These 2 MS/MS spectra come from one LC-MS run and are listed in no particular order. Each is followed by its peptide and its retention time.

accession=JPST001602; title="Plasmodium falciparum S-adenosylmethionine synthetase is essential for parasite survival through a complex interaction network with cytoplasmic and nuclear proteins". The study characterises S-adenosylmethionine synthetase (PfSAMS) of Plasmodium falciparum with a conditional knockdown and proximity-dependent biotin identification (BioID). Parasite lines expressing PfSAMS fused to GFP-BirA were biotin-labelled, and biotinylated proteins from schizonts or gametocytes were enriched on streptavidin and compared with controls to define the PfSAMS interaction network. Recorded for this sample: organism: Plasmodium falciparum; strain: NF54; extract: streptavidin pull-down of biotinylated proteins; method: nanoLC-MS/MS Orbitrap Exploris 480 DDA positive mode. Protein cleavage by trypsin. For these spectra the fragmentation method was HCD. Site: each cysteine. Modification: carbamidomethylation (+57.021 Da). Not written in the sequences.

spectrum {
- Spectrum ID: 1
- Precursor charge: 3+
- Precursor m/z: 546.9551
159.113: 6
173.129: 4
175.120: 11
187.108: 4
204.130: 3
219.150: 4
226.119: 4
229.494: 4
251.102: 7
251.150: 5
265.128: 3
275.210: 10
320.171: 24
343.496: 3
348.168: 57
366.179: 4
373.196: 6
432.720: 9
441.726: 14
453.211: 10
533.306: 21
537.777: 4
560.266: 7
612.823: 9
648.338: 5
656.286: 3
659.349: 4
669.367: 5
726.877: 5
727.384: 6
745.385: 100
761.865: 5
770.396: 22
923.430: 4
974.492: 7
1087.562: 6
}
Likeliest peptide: VSDIHINENNIDKK
Conf.: 99%
Peak assignments:
m/z 275.210: y2
m/z 974.492: y8
m/z 612.823: y10++
m/z 669.367: y11++
m/z 726.877: y12++
m/z 770.396: y13++
m/z 187.108: b2
m/z 560.266: b10-NH3++
m/z 159.113: a2
m/z 366.179: internal DIH
m/z 453.211: internal SDIH
m/z 727.384: y12++ isotope
Elution time: 18.3 minutes

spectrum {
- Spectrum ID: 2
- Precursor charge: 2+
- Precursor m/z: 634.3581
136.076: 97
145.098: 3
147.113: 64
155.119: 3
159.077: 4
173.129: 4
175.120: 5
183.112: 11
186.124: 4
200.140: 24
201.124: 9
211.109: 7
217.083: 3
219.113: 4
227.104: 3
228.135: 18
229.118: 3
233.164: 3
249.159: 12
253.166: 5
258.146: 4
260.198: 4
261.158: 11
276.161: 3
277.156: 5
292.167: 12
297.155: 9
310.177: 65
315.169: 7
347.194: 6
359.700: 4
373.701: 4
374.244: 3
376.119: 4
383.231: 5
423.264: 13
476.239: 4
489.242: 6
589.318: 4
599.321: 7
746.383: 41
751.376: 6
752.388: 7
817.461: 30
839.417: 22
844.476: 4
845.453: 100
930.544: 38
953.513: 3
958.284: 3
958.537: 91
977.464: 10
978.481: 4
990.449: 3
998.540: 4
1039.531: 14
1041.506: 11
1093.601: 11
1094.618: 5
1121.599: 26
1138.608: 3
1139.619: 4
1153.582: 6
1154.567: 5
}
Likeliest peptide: LREEAFVIYK
Conf.: 99%
Peak assignments:
m/z 147.113: y1
m/z 310.177: y2
m/z 423.264: y3
m/z 599.321: b5
m/z 746.383: b6
m/z 845.453: b7
m/z 958.537: b8
m/z 1121.599: b9
m/z 292.167: y2-H2O
m/z 253.166: b2-NH3
m/z 817.461: a7
m/z 930.544: a8
m/z 1093.601: a9
m/z 219.113: internal AF
m/z 249.159: internal IY-CO
m/z 277.156: internal IY
m/z 136.076: imm Y
Further peaks fit a co-eluting peptide: LNSISYLEAEK [z=2] - b2 228.135, b3 315.169, y3 347.194, y4 476.239, y5 589.318, y6 752.388, y7 839.417, y9 1039.531, y10 1153.582
Elution time: 26.5 minutes